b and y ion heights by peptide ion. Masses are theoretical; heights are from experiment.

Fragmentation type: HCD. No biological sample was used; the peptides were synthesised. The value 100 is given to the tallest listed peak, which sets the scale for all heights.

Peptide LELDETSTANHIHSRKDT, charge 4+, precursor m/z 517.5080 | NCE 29
1) [243.134,97] b2
2) [356.218,3] b3
3) [363.187,4] y3
4) [427.222,4] y11 3+
5) [456.232,5] y12 3+
6) [471.245,3] b4
7) [489.915,3] y13 3+
8) [497.265,4] y8 2+
9) [554.286,11] y9 2+
10) [571.271,12] y15 3+
11) [589.805,27] y10 2+
12) [600.288,4] b5
13) [606.321,9] y5
14) [608.966,20] y16 3+
15) [640.329,72] y11 2+
16) [683.845,100] y12 2+
17) [734.369,62] y13 2+
18) [743.379,17] y6
19) [798.890,49] y14 2+
20) [856.403,56] y15 2+

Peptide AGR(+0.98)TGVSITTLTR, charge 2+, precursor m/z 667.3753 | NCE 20
1) [129.066,2] b2
2) [175.119,7] y1
3) [276.167,17] y2
4) [286.151,57] b3
5) [387.199,39] b4
6) [389.251,9] y3
7) [444.220,7] b5
8) [490.298,16] y4
9) [524.803,4] y10 2+
10) [543.289,27] b6
11) [591.346,41] y5
12) [603.346,25] y11 2+
13) [630.321,7] b7
14) [631.857,8] y12 2+
15) [704.430,24] y6
16) [743.405,8] b8
17) [791.462,100] y7
18) [844.452,4] b9
19) [890.531,18] y8
20) [945.500,2] b10
21) [947.552,60] y9
22) [1048.600,63] y10
23) [1058.584,3] b11
24) [1159.632,2] b12

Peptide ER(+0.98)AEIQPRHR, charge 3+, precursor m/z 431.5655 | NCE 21
1) [175.119,2] y1
2) [283.169,7] y4 2+
3) [287.135,2] b2
4) [347.199,22] y5 2+
5) [403.741,50] y6 2+
6) [468.262,43] y7 2+
7) [503.781,100] y8 2+
8) [582.323,1] y9 2+

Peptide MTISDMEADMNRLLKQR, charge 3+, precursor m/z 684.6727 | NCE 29
1) [175.119,1] y1
2) [233.095,21] b2
3) [346.180,1] b3
4) [433.212,2] b4
5) [529.816,7] y8 2+
6) [622.848,9] y10 2+
7) [687.370,10] y11 2+
8) [752.890,23] y12 2+
9) [810.403,29] y13 2+
10) [853.919,100] y14 2+
11) [910.461,75] y15 2+
12) [960.985,33] y16 2+

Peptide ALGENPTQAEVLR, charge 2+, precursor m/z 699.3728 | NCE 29
1) [175.119,4] y1
2) [185.128,15] b2
3) [242.150,7] b3
4) [288.203,3] y2
5) [371.193,5] b4
6) [387.271,3] y3
7) [457.259,19] y8 2+
8) [485.235,8] b5
9) [514.280,11] y9 2+
10) [516.314,3] y4
11) [587.351,16] y5
12) [607.312,3] y11 2+
13) [715.410,11] y6
14) [816.457,4] y7
15) [913.510,100] y8
16) [1027.553,30] y9
17) [1156.596,4] y10
18) [1213.617,21] y11

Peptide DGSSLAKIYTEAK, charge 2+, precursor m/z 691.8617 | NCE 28
1) [147.113,27] y1
2) [218.150,63] y2
3) [260.088,13] b3
4) [347.120,10] b4
5) [347.193,5] y3
6) [448.240,15] y4
7) [460.204,9] b5
8) [518.805,3] y9 2+
9) [531.241,15] b6
10) [562.322,26] y10 2+
11) [605.838,20] y11 2+
12) [611.304,28] y5
13) [634.348,100] y12 2+
14) [659.336,9] b7
15) [724.388,39] y6
16) [772.420,25] b8
17) [852.483,43] y7
18) [923.520,65] y8
19) [935.483,11] b9
20) [1036.604,18] y9
21) [1123.636,10] y10
22) [1165.573,31] b11
23) [1236.611,12] b12

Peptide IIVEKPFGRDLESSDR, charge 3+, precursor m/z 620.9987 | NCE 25
1) [175.119,7] y1
2) [227.175,27] b2
3) [326.244,4] b3
4) [455.286,4] b4
5) [464.210,3] y4
6) [578.330,1] b10 2+
7) [639.807,54] y11 2+
8) [703.855,23] y12 2+
9) [706.337,2] y6
10) [768.376,36] y13 2+
11) [817.910,100] y14 2+
12) [843.938,5] b15 2+
13) [874.452,7] y15 2+

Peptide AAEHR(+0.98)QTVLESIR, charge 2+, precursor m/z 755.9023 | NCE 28
1) [143.081,3] b2
2) [175.119,10] y1
3) [375.235,19] y3
4) [409.183,26] b4
5) [504.278,15] y4
6) [566.268,8] b5
7) [617.362,20] y5
8) [620.344,57] y10 2+
9) [684.865,11] y11 2+
10) [694.327,8] b6
11) [716.430,15] y6
12) [720.384,7] y12 2+
13) [795.374,3] b7
14) [817.478,34] y7
15) [894.443,6] b8
16) [945.536,100] y8
17) [1007.527,6] b9
18) [1102.621,27] y9
19) [1136.569,2] b10
20) [1239.680,3] y10

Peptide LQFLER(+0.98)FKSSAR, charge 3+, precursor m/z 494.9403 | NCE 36
1) [175.119,21] y1
2) [242.150,35] b2
3) [246.156,6] y2
4) [274.661,4] y5 2+
5) [333.188,15] y3
6) [348.195,15] y6 2+
7) [389.218,8] b3
8) [420.220,58] y4
9) [426.738,5] y7 2+
10) [491.259,9] y8 2+
11) [547.801,9] y9 2+
12) [548.315,52] y5
13) [621.336,6] y10 2+
14) [654.851,11] b11 2+
15) [695.383,100] y6
16) [852.469,10] y7
17) [981.511,12] y8
18) [1094.595,2] y9

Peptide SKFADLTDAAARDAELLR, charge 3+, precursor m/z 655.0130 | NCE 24
1) [175.119,1] y1
2) [216.134,27] b2
3) [363.203,8] b3
4) [434.240,4] b4
5) [543.307,10] y10 2+
6) [549.267,4] b5
7) [600.820,2] y11 2+
8) [601.367,1] y5
9) [651.344,9] y12 2+
10) [662.351,1] b6
11) [707.886,13] y13 2+
12) [765.400,18] y14 2+
13) [781.876,1] b15 2+
14) [800.918,35] y15 2+
15) [874.452,100] y16 2+
16) [878.425,3] b8
17) [894.960,1] b17 2+

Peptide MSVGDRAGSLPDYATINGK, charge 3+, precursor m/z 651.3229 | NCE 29
1) [147.113,3] y1
2) [204.134,6] y2
3) [219.080,22] b2
4) [318.177,17] y3
5) [431.198,3] b9 2+
6) [431.261,9] y4
7) [487.740,2] b10 2+
8) [489.748,100] y9 2+
9) [532.309,24] y5
10) [546.290,3] y10 2+
11) [593.780,3] b12 2+
12) [603.346,27] y6
13) [646.298,1] b6
14) [675.311,1] b13 2+
15) [731.886,3] y14 2+
16) [766.409,32] y7
17) [774.356,2] b8
18) [789.400,4] y15 2+
19) [817.896,40] b16 2+
20) [861.388,33] b9
21) [867.444,48] y17 2+
22) [881.436,27] y8
23) [910.961,52] y18 2+
24) [974.472,75] b10
25) [978.489,57] y9
26) [1186.552,9] b12